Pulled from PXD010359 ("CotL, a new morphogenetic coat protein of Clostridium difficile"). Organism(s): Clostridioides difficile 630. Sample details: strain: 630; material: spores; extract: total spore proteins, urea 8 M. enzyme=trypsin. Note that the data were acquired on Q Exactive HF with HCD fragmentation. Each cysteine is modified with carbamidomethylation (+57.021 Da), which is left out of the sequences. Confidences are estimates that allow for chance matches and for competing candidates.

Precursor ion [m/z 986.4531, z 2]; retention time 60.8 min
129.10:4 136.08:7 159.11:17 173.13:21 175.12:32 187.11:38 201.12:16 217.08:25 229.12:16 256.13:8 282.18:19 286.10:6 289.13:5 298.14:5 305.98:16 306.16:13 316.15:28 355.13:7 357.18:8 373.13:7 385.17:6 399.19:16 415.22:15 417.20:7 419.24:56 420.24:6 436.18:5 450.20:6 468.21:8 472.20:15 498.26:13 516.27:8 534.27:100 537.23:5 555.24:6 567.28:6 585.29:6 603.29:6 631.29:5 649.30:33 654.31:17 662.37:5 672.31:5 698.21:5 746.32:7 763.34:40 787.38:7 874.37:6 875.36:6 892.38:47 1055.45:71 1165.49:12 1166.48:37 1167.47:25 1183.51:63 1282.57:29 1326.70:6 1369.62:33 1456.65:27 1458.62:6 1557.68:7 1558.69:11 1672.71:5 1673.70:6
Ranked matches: {"VSIDTSSVQYENDDLMR": 0.99}
Molecular formula: C81H130N22O33S
Intensity explained: 81%
Protein match: Formate acetyltransferase (plfB, Q189V5)
Neutral mass: 1970.892 Da
Ion assignments:
136.08 imm Y
159.11 a2
173.13 int SI-CO
175.12 y1
187.11 b2
201.12 int SI
217.08 int DT
229.12 int ID
282.18 b3-H2O
289.13 y2-NH3
298.14 int SID-H2O
306.16 y2
316.15 int SID
415.22 b4
417.20 int SIDT
419.24 y3
498.26 b5-H2O
516.27 b5
534.27 y4
585.29 b6-H2O
603.29 b6
631.29 y5-H2O
649.30 y5
672.31 b7-H2O
746.32 y6-NH3
763.34 y6
874.37 y7-H2O
875.36 y7-NH3
892.38 y7
1055.45 y8
1165.49 y9-H2O
1166.48 y9-NH3
1183.51 y9
1282.57 y10
1369.62 y11
1456.65 y12
1557.68 y13
1558.69 y13 iso1
1672.71 y14